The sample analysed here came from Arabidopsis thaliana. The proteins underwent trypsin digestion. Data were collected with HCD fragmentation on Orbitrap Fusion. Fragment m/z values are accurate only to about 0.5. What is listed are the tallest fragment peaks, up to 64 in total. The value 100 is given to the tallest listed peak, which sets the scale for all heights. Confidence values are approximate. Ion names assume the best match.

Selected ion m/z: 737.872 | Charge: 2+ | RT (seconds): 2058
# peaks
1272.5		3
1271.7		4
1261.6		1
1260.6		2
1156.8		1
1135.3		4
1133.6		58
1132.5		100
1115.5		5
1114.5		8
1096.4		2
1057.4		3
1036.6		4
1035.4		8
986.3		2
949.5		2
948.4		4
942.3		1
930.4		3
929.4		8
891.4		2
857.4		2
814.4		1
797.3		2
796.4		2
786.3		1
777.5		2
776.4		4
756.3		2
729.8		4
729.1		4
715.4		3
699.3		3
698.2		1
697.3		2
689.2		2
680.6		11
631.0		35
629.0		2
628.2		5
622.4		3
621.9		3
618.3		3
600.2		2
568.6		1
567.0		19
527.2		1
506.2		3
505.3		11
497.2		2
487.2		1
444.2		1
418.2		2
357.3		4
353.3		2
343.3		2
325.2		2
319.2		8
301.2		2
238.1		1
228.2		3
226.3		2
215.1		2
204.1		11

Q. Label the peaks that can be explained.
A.
m/z 204.1: y2 +GK
m/z 319.2: y3 +D
m/z 505.3: y5 +SV
m/z 618.3: y6 +L
m/z 776.4: y8 +SA
m/z 891.4: y9 +D
m/z 948.4: y10 +G
m/z 1035.4: y11 +S
m/z 1132.5: y12 +P
m/z 631.0: y13^2+ +K
m/z 680.6: y14^2+ +V
m/z 215.1: b2 +DV
m/z 699.3: b7
m/z 1057.4: b11
m/z 1271.7: b13 +VD
m/z 301.2: y3-18
m/z 600.2: y6-18
m/z 1114.5: y12-18
m/z 325.2: b3-18
m/z 567.0: y12^2+ or b6-17
m/z 729.1: precursor-18^2+
m/z 506.2: y5 iso1
m/z 777.5: y8 iso1
m/z 949.5: y10 iso1
m/z 1036.6: y11 iso1
m/z 1133.6: y12 iso1
m/z 1272.5: b13 iso1

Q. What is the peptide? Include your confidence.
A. DVKPSGDSALSVDGK
Probability correct: 0.99